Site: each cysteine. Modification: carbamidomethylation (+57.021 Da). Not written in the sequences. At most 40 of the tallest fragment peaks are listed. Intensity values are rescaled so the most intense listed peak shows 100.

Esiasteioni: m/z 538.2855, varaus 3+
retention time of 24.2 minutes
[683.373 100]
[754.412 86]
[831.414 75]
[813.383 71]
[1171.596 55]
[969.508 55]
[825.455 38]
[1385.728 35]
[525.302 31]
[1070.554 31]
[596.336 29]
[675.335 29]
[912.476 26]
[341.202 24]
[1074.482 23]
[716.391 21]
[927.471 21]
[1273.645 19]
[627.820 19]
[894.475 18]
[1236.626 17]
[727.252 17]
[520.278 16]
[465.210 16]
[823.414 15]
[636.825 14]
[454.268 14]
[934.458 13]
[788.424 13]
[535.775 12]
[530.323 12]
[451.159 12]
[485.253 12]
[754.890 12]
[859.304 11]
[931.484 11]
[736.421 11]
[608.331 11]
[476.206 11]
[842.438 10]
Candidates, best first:
* NLLTTTGSAASAAIGHK 0.99
Formula: C68H117N21O24 | Matched intensity: 57% | Bond coverage: 11 of 16 | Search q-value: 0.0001 | Organism: Periconia digitata | Order not shown by the fragments: N1-L2, I14-K17
Ion assignments: 454.268 [y4], 596.336 [y6 +AA], 683.373 [y7 +S], 754.412 [y8 +A], 825.455 [y9 +A], 912.476 [y10 +S], 969.508 [y11 +G], 485.253 [y11^2], 1070.554 [y12 +T], 535.775 [y12^2], 1171.596 [y13 +T], 636.825 [y14^2 +T], 1385.728 [y15 +L], 788.424 [b8], 736.421 [y8-18], 894.475 [y10-18], 627.820 [y14-18^2], 525.302 [b5-18], 842.438 [b9-17]

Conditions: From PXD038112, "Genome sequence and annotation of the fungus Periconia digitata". Sample species: Periconia digitata. Experimental condition: strain: Y3 (CNCM I-4278); material: mycelium. Cleavage enzyme: trypsin. Instrument | timsTOF Pro.